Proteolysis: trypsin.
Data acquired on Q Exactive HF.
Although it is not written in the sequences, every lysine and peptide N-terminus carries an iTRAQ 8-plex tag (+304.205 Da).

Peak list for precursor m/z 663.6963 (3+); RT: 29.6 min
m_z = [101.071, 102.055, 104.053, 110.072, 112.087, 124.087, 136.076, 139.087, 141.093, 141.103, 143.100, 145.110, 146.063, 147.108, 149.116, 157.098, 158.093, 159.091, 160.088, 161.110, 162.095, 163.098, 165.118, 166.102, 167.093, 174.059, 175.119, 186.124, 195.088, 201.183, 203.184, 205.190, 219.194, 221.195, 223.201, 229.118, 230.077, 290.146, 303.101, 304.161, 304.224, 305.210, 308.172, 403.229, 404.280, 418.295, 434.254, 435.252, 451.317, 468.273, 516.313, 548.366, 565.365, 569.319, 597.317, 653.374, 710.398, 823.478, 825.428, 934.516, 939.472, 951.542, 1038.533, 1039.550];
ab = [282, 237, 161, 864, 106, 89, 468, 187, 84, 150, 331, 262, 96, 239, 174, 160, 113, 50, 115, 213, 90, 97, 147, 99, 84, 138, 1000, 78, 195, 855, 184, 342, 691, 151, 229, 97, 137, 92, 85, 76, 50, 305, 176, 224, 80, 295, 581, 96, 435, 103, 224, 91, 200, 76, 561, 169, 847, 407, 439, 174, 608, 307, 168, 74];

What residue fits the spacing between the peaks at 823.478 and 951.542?
Difference 128.064, in line with glutamine (Q) (residue mass 128.059).

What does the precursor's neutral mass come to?
1988.067 Da = 3 × (m/z − 1.00728).

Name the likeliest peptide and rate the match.
EYLDNVQLGHILDR
Conf.: 99%
Alternative assignments: none found

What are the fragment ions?
immonium Q	101.071
immonium E	102.055
immonium H	110.072
immonium R-17	112.087
immonium Y	136.076
y1-17	158.093
GH-28 internal	167.093
y1	175.119
GH internal	195.088
LD internal	229.118
DN internal	230.077
y2	290.146
tag ion	305.210
LGH internal	308.172
y3	403.229
b1	434.254
y4	516.313
a2	569.319
b2	597.317
y5	653.374
b3	710.398
y7	823.478
b4	825.428
y8-17	934.516
b5	939.472
y8	951.542
b6	1038.533

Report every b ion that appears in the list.
b1, b2, b3, b4, b5 and b6.